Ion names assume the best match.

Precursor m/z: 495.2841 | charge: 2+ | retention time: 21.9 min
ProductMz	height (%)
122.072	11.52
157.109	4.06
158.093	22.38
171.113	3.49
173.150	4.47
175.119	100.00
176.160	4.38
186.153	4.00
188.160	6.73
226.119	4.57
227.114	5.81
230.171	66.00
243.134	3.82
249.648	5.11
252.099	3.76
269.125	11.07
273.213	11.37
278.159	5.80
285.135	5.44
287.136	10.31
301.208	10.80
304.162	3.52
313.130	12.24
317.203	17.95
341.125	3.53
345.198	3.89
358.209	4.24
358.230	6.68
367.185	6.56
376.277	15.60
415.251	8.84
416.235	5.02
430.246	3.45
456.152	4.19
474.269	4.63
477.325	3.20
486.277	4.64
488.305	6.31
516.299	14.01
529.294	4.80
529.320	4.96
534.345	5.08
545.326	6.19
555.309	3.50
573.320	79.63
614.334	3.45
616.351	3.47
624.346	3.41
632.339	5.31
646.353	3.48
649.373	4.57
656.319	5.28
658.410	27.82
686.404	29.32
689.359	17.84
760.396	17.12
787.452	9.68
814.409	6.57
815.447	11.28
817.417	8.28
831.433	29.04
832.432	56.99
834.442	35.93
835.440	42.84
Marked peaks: 175.119 -> y1 +R, 304.162 -> y2 +E, 474.269 -> y4 +GL, 632.339 -> y6 +GT, 689.359 -> y7 +G, 301.208 -> b1 +[TMT6plex]-A, 358.230 -> b2 +G, 415.251 -> b3 +G, 516.299 -> b4 +T, 573.320 -> b5 +G, 686.404 -> b6 +L, 815.447 -> b7 +E, 157.109 -> y1-H2O, 158.093 -> y1-NH3, 287.136 -> y2-NH3, 555.309 -> b5-H2O, 273.213 -> a1, 488.305 -> a4, 545.326 -> a5, 658.410 -> a6, 787.452 -> a7, 486.277 -> precursor-H2O++, 171.113 -> int(GL), 243.134 -> int(LE), 230.171 -> intact tag
Likeliest peptide: [TMT6plex]-AGGTGLER
Estimated probability: 0.99
Formula: C38[13C]4H73N12[15N]O14
Mass error: +3.2 ppm
Bond coverage: 7 of 7
Protein: Filamin-C (Flnc, Q8VHX6)

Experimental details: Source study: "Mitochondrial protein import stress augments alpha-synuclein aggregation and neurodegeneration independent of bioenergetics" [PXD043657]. This sample is of Mus musculus origin. The sample: material: spinal cord, Triton X-100 insoluble fraction; extract: 0.5% Triton X-100 insoluble fraction. The peptides come from proteins digested with trypsin. The instrument used was Orbitrap Fusion Lumos.